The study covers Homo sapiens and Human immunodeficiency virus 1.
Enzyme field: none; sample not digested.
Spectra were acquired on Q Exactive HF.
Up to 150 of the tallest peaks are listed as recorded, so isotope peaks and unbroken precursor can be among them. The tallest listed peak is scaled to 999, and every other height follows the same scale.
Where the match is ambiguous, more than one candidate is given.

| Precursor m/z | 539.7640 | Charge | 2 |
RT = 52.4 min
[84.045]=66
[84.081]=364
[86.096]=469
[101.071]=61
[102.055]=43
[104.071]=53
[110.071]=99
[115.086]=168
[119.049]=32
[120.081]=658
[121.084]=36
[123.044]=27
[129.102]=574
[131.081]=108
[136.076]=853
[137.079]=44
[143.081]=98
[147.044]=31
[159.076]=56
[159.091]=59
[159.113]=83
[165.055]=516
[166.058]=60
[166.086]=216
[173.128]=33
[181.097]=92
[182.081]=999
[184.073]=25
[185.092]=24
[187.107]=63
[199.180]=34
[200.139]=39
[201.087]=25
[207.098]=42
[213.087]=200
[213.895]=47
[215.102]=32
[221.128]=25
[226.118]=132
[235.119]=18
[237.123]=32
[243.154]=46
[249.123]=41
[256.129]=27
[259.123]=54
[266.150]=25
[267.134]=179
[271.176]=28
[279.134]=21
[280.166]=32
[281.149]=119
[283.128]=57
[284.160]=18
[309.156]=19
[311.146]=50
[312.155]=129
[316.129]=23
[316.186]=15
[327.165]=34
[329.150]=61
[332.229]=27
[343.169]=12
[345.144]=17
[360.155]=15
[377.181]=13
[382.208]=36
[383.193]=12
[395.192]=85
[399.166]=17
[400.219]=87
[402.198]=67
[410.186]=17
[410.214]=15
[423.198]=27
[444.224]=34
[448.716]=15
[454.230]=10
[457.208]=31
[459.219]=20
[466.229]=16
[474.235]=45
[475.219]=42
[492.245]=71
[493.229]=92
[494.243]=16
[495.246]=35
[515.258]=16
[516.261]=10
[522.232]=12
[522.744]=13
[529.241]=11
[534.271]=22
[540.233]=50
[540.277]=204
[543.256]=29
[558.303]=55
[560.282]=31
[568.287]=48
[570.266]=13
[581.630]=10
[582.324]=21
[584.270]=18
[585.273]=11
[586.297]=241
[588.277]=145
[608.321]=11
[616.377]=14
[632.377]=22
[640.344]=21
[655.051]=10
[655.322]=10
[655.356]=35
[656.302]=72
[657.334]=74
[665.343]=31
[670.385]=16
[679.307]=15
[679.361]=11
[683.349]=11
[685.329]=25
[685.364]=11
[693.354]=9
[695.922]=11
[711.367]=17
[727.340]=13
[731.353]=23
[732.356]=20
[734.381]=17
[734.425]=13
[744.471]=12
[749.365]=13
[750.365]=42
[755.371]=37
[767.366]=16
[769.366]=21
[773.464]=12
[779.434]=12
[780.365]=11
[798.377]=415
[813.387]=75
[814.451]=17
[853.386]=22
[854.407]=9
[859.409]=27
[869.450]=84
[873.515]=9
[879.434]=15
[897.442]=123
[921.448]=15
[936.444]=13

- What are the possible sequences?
  AAKEWPDVY
Chance of being right: 99%

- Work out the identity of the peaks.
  [(84.05, "immonium E-H2O"), (84.08, "immonium K-NH3"), (102.06, "immonium E"), (115.09, "a2"), (136.08, "immonium Y"), (137.08, "immonium Y+i"), (143.08, "b2"), (159.09, "immonium W"), (182.08, "y1"), (271.18, "b3"), (281.15, "y2"), (312.16, "int(PDV)"), (382.21, "b4-H2O"), (383.19, "b4-NH3"), (399.17, "int(WPD)"), (400.22, "b4"), (444.22, "int(KEW)"), (475.22, "y4-H2O"), (493.23, "y4"), (515.26, "int(AKEW)"), (516.26, "int(AKEW)+i"), (558.30, "a5"), (568.29, "b5-H2O"), (586.30, "b5"), (655.36, "a6"), (665.34, "b6-H2O"), (679.31, "y5"), (683.35, "b6"), (780.37, "b7-H2O"), (798.38, "b7"), (869.45, "a8"), (879.43, "b8-H2O"), (897.44, "b8"), (936.44, "y7")]
Apparently also in the isolation window: SAKDWPQTF, charge 2, m/z 540.26; its peaks: b2 159.08, y1 166.09, y2 267.13, y3 395.19, b4 402.20, y4 492.25, b5 588.28, b6 685.33, b7 813.39, y7 921.45